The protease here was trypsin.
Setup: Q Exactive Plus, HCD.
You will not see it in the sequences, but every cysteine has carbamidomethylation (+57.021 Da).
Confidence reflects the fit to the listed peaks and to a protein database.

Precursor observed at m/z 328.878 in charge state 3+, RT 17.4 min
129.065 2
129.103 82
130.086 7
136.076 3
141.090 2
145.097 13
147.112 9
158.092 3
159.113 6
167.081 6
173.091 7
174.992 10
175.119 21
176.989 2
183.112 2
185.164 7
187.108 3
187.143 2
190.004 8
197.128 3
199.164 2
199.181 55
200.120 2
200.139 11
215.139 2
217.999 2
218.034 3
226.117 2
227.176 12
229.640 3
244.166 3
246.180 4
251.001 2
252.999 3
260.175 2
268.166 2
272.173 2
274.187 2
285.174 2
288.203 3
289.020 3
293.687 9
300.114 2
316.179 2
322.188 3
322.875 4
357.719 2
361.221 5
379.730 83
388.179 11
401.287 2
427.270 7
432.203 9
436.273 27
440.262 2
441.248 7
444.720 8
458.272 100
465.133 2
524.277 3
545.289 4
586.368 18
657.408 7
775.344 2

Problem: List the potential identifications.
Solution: LITAKPSVR 99%

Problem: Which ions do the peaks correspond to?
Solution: y4 at 458.27; y7^2 at 379.73; a2 at 199.18; y8^2 at 436.27; y1 at 175.12; y5 at 586.37; TA-CO internal at 145.10; b2 at 227.18; AK internal at 200.14; y5^2 at 293.69; y6 at 657.41; y4-NH3 at 441.25; TA internal at 173.09; y8-H2O^2 at 427.27; SV-CO internal at 159.11; y3 at 361.22; precursor-H2O^3 at 322.88; y4^2 at 229.64; y1-NH3 at 158.09; IT-H2O internal at 197.13; SV internal at 187.11; y4-H2O at 440.26; y2 at 274.19; IT internal at 215.14; y5-NH3^2 at 285.17; IT-CO internal at 187.14

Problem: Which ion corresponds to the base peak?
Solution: The signal at m/z 458.272 corresponds to y4, namely the last 4 residues (PSVR), charge 1+.

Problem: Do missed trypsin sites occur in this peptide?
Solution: No missed sites.

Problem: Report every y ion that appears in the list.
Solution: y1, y2, y3, y4, y5, y6, y7 and y8.